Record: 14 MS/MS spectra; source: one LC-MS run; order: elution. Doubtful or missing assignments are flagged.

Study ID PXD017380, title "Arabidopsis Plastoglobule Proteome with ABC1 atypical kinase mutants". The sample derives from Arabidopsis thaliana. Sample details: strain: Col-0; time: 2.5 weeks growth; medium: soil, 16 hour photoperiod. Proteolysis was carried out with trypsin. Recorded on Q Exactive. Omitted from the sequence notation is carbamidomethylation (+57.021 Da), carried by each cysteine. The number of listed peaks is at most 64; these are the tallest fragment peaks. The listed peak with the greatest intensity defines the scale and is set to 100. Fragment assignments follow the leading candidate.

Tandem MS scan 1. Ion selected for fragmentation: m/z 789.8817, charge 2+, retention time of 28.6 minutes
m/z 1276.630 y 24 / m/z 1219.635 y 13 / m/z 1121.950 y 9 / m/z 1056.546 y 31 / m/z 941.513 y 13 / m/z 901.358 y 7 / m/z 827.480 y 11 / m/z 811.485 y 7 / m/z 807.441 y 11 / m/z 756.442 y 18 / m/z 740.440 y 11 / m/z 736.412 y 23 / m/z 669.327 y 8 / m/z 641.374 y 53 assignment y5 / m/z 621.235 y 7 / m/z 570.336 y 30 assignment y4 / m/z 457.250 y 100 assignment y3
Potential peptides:
* EEYGQTVMAIFYK	0.90
Modifications: none
Calculated mass: 1577.7436 Da
Bond coverage: 3 of 12
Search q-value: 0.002

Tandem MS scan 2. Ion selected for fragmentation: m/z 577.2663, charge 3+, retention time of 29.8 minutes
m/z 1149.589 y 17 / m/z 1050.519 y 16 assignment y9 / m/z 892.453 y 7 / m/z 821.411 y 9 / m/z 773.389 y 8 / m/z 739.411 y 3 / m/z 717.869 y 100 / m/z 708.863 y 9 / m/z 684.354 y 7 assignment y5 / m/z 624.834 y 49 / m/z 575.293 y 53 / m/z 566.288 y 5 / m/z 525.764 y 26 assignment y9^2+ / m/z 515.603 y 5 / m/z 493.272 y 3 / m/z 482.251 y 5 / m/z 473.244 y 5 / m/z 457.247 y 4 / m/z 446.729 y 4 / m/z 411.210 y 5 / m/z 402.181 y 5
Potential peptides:
* M[+15.9949]SSSRDTHAGESRHR	0.60

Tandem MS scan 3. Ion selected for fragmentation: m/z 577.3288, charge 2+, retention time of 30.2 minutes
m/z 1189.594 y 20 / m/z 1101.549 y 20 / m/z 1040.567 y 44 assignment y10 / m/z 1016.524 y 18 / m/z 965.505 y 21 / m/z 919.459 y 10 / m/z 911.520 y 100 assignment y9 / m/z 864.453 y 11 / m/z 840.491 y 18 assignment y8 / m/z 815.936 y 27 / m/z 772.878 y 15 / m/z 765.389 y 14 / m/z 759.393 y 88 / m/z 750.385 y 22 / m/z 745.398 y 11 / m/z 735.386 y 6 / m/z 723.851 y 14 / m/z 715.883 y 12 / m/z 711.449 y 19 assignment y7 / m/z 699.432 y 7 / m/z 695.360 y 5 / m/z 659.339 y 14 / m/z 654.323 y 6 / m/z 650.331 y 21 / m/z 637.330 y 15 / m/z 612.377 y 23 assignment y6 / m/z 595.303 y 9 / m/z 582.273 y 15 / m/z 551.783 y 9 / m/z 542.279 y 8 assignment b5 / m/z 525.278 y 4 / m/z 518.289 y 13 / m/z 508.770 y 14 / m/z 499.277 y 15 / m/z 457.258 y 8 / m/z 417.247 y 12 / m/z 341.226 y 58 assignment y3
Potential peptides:
* IEAEVLSAPPK	0.99
Modifications: none
Calculated mass: 1152.6390 Da
Bond coverage: 6 of 10
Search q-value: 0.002

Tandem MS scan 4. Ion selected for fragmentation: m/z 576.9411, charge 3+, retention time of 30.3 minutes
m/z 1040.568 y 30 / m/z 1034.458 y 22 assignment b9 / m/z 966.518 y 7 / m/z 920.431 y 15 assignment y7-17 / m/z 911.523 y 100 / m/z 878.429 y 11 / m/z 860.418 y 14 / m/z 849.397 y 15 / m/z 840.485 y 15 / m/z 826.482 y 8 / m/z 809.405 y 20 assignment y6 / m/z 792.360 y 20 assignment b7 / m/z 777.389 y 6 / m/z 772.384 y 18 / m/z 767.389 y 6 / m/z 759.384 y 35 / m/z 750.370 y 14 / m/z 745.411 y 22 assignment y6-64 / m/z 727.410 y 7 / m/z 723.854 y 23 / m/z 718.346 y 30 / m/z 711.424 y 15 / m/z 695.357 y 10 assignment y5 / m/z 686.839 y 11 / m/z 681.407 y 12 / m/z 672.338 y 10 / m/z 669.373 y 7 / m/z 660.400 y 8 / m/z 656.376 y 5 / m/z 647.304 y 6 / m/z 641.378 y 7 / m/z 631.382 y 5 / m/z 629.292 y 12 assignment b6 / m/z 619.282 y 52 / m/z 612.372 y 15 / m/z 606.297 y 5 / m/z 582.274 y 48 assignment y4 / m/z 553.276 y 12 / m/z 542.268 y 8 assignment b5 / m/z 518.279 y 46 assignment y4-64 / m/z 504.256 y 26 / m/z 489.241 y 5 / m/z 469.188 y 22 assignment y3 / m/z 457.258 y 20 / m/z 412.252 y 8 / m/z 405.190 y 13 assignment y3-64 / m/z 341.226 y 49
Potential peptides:
* SKNPDSYQNILM[+15.9949]M[+15.9949]R	0.99
Modifications: oxidation on M12 and oxidation on M13
Calculated mass: 1727.7971 Da
Bond coverage: 7 of 13
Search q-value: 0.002

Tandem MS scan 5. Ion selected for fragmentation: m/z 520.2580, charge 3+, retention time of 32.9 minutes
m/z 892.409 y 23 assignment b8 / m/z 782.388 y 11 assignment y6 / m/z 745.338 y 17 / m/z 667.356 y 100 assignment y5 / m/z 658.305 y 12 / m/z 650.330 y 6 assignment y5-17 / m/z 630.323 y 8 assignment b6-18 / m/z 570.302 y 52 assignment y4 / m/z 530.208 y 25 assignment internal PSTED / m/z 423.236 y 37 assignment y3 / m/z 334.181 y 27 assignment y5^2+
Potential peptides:
* FSKPSTEDPFFTR	0.90
Modifications: none
Calculated mass: 1557.7464 Da
Bond coverage: 4 of 12
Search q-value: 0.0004

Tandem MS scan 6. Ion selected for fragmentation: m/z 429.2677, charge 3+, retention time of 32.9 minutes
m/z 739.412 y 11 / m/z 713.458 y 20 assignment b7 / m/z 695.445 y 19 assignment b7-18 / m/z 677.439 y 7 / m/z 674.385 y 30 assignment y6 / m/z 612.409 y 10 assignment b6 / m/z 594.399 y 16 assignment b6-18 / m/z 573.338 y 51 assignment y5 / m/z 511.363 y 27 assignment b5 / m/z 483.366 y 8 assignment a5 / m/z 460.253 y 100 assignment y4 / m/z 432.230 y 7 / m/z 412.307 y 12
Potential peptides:
* KLLGVTTLDVAR	0.90
Modifications: none
Calculated mass: 1284.7765 Da
Bond coverage: 4 of 11
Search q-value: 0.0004

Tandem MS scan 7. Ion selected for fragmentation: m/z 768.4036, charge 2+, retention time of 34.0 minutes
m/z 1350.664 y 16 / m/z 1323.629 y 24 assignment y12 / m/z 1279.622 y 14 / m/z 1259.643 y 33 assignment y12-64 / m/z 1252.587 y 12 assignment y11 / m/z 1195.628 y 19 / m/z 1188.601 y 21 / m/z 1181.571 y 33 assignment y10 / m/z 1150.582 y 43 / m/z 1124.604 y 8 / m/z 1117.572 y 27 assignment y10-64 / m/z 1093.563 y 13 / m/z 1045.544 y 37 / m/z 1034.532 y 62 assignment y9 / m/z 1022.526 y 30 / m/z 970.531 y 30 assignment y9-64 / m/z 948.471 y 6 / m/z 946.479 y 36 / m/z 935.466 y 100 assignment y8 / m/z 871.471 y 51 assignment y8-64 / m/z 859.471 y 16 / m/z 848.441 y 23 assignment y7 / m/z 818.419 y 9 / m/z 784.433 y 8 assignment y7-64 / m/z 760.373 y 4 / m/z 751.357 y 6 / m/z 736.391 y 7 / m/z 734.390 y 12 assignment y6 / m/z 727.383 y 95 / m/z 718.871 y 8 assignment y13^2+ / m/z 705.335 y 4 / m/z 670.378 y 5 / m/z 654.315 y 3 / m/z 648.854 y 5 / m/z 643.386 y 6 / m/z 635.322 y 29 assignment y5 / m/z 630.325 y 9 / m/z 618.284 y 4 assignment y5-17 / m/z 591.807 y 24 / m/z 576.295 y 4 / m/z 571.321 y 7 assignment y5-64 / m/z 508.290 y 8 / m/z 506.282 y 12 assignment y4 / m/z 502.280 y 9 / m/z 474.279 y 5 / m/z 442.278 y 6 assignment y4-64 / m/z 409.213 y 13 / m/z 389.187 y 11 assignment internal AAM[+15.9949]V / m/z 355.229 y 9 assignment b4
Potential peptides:
* VIAAM[+15.9949]VSNVEAM[+15.9949]IR	0.99
Modifications: oxidation on M5 and oxidation on M12
Calculated mass: 1534.7847 Da
Bond coverage: 10 of 13
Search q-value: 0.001
Probable co-eluting peptide: SPAEGAYSEGLLNAR, 2+, precursor 767.88. Ions: y8 859.471, y9 1022.526, y10 1093.563, y13 1350.664

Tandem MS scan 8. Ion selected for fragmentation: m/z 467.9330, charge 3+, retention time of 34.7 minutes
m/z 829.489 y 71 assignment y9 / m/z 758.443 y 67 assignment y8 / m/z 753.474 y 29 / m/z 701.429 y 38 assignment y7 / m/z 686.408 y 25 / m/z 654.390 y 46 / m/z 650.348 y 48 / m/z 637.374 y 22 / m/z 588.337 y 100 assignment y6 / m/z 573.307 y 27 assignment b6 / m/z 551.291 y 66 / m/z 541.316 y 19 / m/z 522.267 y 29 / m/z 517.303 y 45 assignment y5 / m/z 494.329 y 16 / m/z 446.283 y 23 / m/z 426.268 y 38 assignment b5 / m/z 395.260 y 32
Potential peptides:
* LAAVAM[+15.9949]AGLAAEGLK	0.90
Modifications: oxidation on M6
Calculated mass: 1400.7697 Da
Bond coverage: 6 of 14
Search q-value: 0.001

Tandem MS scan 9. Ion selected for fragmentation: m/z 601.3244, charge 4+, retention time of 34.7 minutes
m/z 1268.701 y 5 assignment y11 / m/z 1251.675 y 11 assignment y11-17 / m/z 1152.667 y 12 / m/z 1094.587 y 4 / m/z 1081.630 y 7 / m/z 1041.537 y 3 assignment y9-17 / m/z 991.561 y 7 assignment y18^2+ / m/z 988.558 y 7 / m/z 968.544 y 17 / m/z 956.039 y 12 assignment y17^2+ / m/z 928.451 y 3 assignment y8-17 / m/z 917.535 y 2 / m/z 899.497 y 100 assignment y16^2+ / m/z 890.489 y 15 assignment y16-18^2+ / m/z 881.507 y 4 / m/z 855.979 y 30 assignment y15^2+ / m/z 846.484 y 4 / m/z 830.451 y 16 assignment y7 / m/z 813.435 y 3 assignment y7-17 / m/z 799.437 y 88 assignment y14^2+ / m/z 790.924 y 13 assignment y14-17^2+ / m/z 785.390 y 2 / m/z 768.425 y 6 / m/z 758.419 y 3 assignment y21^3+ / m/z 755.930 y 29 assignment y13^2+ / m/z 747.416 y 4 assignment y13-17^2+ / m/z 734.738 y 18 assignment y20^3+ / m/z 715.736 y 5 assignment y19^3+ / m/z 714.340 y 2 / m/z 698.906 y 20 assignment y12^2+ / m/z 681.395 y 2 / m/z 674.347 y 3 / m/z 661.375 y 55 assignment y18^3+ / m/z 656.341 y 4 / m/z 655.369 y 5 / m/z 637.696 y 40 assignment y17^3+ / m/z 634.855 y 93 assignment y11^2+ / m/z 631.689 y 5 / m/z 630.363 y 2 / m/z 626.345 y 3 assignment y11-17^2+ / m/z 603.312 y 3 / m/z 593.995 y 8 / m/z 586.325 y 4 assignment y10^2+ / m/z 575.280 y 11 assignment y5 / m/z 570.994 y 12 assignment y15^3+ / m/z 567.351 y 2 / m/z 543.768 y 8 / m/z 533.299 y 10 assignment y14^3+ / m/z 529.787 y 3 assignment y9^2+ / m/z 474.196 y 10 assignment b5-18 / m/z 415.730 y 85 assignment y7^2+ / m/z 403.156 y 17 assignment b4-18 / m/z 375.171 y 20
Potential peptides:
* EAGYAISLSNKPLLDVRPSSER	0.99
Modifications: none
Calculated mass: 2401.2601 Da
Bond coverage: 15 of 21
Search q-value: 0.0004

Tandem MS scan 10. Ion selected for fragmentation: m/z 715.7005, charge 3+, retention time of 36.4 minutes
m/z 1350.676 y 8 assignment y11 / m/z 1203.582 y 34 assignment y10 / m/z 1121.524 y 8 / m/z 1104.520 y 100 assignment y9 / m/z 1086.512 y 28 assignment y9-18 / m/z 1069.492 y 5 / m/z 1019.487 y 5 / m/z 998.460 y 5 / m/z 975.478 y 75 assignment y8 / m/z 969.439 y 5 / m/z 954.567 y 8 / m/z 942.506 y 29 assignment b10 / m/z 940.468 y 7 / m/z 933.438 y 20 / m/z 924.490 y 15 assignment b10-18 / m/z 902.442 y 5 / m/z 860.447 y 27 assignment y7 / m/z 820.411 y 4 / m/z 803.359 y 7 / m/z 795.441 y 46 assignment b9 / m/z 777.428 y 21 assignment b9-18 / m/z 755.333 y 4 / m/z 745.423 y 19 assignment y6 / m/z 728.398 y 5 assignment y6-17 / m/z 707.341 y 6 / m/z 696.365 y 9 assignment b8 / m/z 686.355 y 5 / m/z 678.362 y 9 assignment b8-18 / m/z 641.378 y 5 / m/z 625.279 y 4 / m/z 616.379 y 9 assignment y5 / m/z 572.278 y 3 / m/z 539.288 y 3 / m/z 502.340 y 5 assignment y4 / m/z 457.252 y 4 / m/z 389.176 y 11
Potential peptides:
* EGGAKPVGVFVEDDENTILR	0.90
Modifications: none
Calculated mass: 2144.0750 Da
Bond coverage: 9 of 19
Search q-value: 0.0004

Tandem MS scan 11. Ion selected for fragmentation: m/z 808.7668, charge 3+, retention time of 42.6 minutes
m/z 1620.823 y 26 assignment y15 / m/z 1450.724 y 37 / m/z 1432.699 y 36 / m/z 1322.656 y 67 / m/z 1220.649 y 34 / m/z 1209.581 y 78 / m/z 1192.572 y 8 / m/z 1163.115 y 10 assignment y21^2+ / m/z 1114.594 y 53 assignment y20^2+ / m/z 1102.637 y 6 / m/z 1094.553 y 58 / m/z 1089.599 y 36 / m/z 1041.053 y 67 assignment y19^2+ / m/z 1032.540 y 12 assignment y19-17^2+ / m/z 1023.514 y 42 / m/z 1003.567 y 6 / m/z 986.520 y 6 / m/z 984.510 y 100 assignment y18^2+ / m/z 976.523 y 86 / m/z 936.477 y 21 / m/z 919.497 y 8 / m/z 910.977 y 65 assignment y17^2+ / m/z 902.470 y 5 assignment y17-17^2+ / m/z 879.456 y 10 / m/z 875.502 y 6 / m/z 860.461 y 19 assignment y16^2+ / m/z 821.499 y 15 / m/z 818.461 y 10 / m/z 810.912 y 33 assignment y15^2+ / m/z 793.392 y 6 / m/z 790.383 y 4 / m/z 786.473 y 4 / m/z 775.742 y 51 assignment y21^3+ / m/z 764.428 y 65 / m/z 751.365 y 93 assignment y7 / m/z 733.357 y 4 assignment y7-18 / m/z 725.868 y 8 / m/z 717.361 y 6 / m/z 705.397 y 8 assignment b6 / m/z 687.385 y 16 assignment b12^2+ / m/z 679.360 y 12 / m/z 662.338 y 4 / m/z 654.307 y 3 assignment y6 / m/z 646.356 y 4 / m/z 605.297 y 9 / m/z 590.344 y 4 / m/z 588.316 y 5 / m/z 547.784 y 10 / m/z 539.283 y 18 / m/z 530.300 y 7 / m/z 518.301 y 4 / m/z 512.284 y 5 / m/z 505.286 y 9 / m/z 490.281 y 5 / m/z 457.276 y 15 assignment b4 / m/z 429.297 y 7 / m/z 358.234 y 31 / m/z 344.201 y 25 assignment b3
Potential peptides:
* VPFLFTVKQLEASGRPESFSGK	0.90
Modifications: none
Calculated mass: 2423.2849 Da
Bond coverage: 10 of 21
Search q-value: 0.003
Protein: 33 kDa subunit of oxygen evolving system of photosystem II (AN1_LOCUS15441, A0A654FGK8)

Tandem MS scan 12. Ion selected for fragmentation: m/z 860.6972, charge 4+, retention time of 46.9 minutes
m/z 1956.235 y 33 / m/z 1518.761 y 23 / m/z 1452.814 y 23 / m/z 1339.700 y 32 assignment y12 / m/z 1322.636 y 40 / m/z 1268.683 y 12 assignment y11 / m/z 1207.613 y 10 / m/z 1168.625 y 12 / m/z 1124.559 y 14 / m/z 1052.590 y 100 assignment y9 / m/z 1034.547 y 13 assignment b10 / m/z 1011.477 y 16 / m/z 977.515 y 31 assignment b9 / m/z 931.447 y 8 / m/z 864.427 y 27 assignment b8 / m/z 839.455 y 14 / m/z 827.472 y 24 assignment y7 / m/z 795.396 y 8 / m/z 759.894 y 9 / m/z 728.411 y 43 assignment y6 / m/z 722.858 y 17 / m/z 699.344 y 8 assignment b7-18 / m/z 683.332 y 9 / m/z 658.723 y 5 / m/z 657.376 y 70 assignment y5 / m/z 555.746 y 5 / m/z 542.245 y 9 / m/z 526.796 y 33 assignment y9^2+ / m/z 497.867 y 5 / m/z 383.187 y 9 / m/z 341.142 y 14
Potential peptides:
* QLAVM[+15.9949]SAFLGPDQAATEQLLATDPQVAPWVQK	0.90
Modifications: oxidation on M5
Calculated mass: 3438.7493 Da
Bond coverage: 9 of 31
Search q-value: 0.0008

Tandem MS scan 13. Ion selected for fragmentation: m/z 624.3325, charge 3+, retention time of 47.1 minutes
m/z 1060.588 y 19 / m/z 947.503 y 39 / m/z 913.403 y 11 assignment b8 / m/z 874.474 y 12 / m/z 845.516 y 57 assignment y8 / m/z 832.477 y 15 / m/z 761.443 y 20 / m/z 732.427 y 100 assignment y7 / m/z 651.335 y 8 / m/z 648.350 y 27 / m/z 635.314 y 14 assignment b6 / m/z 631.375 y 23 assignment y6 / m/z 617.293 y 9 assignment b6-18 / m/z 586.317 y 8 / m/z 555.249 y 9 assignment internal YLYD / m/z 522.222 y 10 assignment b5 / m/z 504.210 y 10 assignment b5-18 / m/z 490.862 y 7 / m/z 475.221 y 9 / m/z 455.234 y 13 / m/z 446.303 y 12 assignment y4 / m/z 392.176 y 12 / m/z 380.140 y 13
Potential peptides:
* AASEYLYDILTNASVIK	0.90
Modifications: none
Calculated mass: 1869.9724 Da
Bond coverage: 7 of 16
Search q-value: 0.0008

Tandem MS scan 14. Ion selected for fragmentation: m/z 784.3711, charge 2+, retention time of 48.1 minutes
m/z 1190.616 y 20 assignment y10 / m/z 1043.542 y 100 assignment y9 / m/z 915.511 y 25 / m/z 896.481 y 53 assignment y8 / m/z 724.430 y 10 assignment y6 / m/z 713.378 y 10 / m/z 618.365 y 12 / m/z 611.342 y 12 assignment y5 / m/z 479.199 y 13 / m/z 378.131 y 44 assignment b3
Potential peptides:
* DDFFFGDISTLYK	0.90
Modifications: none
Calculated mass: 1566.7242 Da
Bond coverage: 5 of 12
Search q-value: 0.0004
Protein: Mitochondrial outer membrane protein porin 4 (VDAC4, Q9FKM2)